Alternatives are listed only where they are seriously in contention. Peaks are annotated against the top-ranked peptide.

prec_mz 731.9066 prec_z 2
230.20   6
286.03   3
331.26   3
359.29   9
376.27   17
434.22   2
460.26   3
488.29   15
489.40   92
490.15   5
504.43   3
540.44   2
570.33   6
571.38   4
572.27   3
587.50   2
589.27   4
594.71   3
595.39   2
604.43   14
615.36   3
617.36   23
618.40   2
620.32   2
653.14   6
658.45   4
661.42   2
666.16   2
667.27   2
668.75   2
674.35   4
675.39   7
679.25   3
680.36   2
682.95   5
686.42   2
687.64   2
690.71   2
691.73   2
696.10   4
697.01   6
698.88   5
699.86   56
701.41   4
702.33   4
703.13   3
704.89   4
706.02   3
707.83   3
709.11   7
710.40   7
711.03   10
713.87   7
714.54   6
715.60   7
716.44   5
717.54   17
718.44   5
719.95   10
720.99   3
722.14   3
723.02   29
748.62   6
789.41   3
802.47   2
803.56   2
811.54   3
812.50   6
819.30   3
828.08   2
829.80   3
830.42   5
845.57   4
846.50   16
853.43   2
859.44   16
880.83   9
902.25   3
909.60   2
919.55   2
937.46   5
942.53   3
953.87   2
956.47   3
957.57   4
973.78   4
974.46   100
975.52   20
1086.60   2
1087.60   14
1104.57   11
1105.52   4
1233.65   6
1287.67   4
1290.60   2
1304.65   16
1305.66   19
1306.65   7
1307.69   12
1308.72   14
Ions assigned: y1 +K[TMT6plex] = 376.27 | y2 +I = 489.40 | y3 +D = 604.43 | y5 +LE = 846.50 | y7 +EE = 1104.57 | b2 +[TMT6plex]-EE = 488.29 | b3 +E = 617.36 | b5 +LE = 859.44 | b6 +D = 974.46 | b7 +I = 1087.60 | y6-H2O = 957.57 | y7-H2O = 1086.60 | b6-H2O = 956.47 | a1 = 331.26 | a2 = 460.26 | a3 = 589.27 | b1 or y1-NH3 = 359.29 | precursor-H2O 2+ = 723.02 | b3 13C = 618.40 | y7 13C = 1105.52
Interpretation: [TMT6plex]-EEELEDIK[TMT6plex]
ID confidence: confident
Could also be: -
PTMs: a TMT 6/10/11-plex tag on the N-terminus and a TMT 6/10/11-plex tag on K8
Monoisotopic mass: 1461.7968 Da
Bonds covered: 6 of 7
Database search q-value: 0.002
Source protein: Ubiquitin carboxyl-terminal hydrolase 34 (USP34, Q70CQ2)
Protein positions: 2915-2922
Taxon: Homo sapiens
Neutral mass: 1461.799 Da
Stretches of unproven order: L4-E5

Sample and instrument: Sample source (organism): Homo sapiens. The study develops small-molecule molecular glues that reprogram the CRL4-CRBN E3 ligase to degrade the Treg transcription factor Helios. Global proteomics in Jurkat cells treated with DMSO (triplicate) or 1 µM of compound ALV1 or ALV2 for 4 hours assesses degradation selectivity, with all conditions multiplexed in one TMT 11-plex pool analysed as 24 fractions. Conditions of this sample: run type: fraction series; strain: Jurkat; material: cells; health: T-cell acute lymphoblastic leukemia cell line; time: 4 hours; tmt channels: vehicle (DMSO) x3, ALV1 1 µM, ALV2 1 µM; fraction: 3. Protein digestion was performed with trypsin. Spectra from Orbitrap Fusion Lumos, fragmentation method CID. MS2 resolution: low (0.5 m/z tolerance).